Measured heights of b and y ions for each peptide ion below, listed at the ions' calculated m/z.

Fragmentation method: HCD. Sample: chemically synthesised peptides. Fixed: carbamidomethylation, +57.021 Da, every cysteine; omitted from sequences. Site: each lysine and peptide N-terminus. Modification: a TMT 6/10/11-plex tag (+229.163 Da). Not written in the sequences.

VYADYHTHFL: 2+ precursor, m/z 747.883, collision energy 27
279.170 4 y2
329.239 10 b1
416.229 50 y3
489.748 7 b6(2+)
492.302 3 b2
517.277 18 y4
540.272 27 b7(2+)
563.339 3 b3
608.801 96 b8(2+)
654.336 4 y5
678.366 58 b4
682.335 100 b9(2+)
817.399 26 y6
841.429 18 b5
978.488 29 b6
1079.536 31 b7
1166.526 7 y9

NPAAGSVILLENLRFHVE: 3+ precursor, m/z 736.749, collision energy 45
148.060 7 y1
247.129 7 y2
344.213 80 b1
384.188 19 y3
441.266 7 b2
512.303 51 b3
531.256 5 y4
583.340 30 b4
640.362 52 b5
687.357 7 y5
727.394 100 b6
800.441 6 y6
826.462 54 b7
839.496 6 b14(2+)
914.484 15 y7
939.546 16 b8
981.560 4 b16(2+)
1043.527 14 y8
1052.630 3 b9
1156.611 15 y9
1269.695 8 y10
1382.779 3 y11
1521.884 1 b13

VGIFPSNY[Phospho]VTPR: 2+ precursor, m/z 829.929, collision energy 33
175.119 16 y1
272.172 67 y2
329.239 71 b1
373.219 14 y3
386.260 52 b2
472.288 4 y4
499.344 90 b3
507.226 2 y8(2+)
646.413 100 b4
715.317 3 y5
743.465 3 b5
829.360 5 y6
916.392 10 y7
944.540 8 b7
1013.445 67 y8
1160.514 30 y9
1187.570 6 b8
1273.598 5 y10
1286.638 8 b9
1330.619 31 y11
1387.686 10 b10

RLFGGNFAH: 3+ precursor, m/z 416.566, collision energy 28
156.077 100 y1
193.639 2 b1(2+)
227.114 6 y2
374.182 1 y3
380.737 2 b5(2+)
437.758 72 b6(2+)
511.293 97 b7(2+)
545.247 1 y5
546.811 73 b8(2+)
602.268 4 y6
760.467 1 b5
874.510 17 b6
1021.578 5 b7